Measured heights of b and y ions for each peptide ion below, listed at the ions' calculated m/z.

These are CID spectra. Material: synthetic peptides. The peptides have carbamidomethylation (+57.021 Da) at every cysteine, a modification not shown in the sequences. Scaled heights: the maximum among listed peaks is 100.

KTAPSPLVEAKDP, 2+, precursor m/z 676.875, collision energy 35
231.098 2 y2
301.187 1 b3
329.674 1 y6++
359.193 1 y3
430.230 3 y4
485.272 2 b5
526.785 7 y10++
559.272 3 y5
561.830 4 b11++
562.303 4 y11++
612.827 8 y12++
619.343 100 b12++
658.341 12 y6
695.409 2 b7
794.477 6 b8
868.477 3 y8
923.520 9 b9
994.557 11 b10
1052.562 8 y10
1122.652 8 b11
1123.599 6 y11
1224.647 4 y12
1237.679 2 b12

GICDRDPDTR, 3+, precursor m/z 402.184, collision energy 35
171.113 7 b2
244.627 5 y4++
276.167 7 y2
331.143 3 b3
359.153 6 b6++
380.191 3 y6++
391.194 1 y3
437.704 10 y7++
465.193 2 b8++
488.246 8 y4
517.720 100 y8++
717.298 2 b6
759.374 3 y6

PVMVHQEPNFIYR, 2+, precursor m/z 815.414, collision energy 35
328.169 22 b3
338.182 7 y2
427.237 16 b4
451.266 7 y3
564.296 34 b5
590.284 1 b10++
598.335 7 y4
602.299 51 y9++
646.826 2 b11++
651.833 22 y10++
692.355 32 b6
712.378 3 y5
717.353 60 y11++
728.358 1 b12++
766.888 10 y12++
809.430 76 y6
821.397 18 b7
918.450 1 b8
938.473 66 y7
1032.493 2 b9
1066.532 87 y8
1179.562 6 b10
1203.591 100 y9
1292.646 9 b11
1302.659 14 y10
1433.699 5 y11
1455.709 6 b12

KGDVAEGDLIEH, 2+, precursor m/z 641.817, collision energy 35
285.119 12 y2
301.151 5 b3
329.164 1 b7++
342.172 2 y6++
386.677 3 b8++
398.203 7 y3
400.219 7 b4
406.693 2 y7++
442.211 11 y8++
443.219 8 b9++
471.256 7 b5
491.746 5 y9++
499.761 8 b10++
511.287 24 y4
549.259 9 y10++
564.283 11 b11++
577.770 15 y11++
600.299 15 b6
657.320 4 b7
683.336 14 y6
772.347 23 b8
812.378 12 y7
883.416 100 y8
885.431 54 b9
982.484 9 y9
998.515 35 b10
1097.511 4 y10
1127.558 68 b11
1154.532 15 y11

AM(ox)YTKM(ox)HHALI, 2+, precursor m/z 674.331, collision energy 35
219.080 2 b2
382.143 2 b3
453.282 8 y4
483.191 3 b4
516.723 13 b8++
552.242 43 b9++
565.295 8 y9++
590.341 3 y5
608.784 100 b10++
611.286 2 b5
638.812 4 y10++
737.376 5 y6
865.471 4 y7
895.380 11 b7
966.519 4 y8
1032.439 2 b8
1129.582 4 y9

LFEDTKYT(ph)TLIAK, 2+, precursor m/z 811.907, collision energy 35
261.160 7 b2
331.234 100 y3
390.202 13 b3
444.318 21 y4
445.225 5 y7++
449.221 1 b7++
505.229 23 b4
509.273 4 y8++
539.728 5 b8++
545.366 63 y5
559.797 22 y9++
590.252 9 b9++
606.277 43 b5
617.310 23 y10++
646.794 12 b10++
681.831 64 y11++
726.380 15 y6
734.372 30 b6
738.855 7 b12++
755.365 67 y12++
889.443 24 y7
897.435 26 b7
1017.538 19 y8
1078.449 1 b8
1118.586 32 y9
1179.497 8 b9
1233.613 22 y10
1292.581 14 b10
1362.655 5 y11
1405.665 21 b11
1476.702 13 b12

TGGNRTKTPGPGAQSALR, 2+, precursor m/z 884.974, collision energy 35
288.203 1 y2
330.141 2 b4
359.240 2 y3
428.735 1 y9++
446.272 5 y4
486.242 16 b5
534.283 1 b11++
574.331 4 y5
587.290 6 b6
598.313 2 b13++
642.357 2 y13++
645.368 4 y6
662.342 3 b14++
702.389 5 y7
705.858 2 b15++
715.385 22 b7
720.408 11 y14++
741.376 7 b16++
777.429 5 y15++
797.918 16 b17++
799.442 28 y8
805.940 11 y16++
816.432 10 b8
834.450 9 y17++
856.464 17 y9
953.516 100 y10
970.506 7 b10
1054.564 30 y11
1067.559 2 b11
1124.581 4 b12
1182.659 20 y12
1195.618 4 b13
1283.707 26 y13
1323.676 5 b14
1410.708 2 b15
1481.745 2 b16
1594.830 16 b17

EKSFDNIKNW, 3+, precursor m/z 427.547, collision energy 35
205.097 9 y1
280.663 6 y4++
319.140 6 y2
337.685 22 y5++
395.198 78 y6++
417.703 6 b7++
447.235 100 y3
512.248 3 y8++
538.772 9 b9++
560.319 12 y4
576.296 9 y9++
674.362 3 y5

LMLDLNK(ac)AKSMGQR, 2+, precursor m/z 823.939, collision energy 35
245.132 3 b2
303.178 5 y2
358.216 2 b3
360.199 22 y3
435.741 3 b7++
471.260 3 b8++
473.243 17 b4
474.258 15 y8++
491.239 21 y4
531.280 17 y9++
535.307 5 b9++
578.271 100 y5
578.823 38 b10++
586.327 5 b5
587.822 93 y10++
644.344 11 b11++
645.335 52 y11++
672.854 11 b12++
700.370 10 b6
701.877 85 y12++
706.366 50 y6
736.884 3 b13++
767.397 32 y13++
777.404 74 y7
870.475 56 b7
941.512 9 b8
947.509 39 y8
1061.552 66 y9
1069.607 16 b9
1156.639 10 b10
1174.636 36 y10
1287.680 9 b11
1289.663 19 y11
1344.701 2 b12
1402.747 9 y12
1472.760 10 b13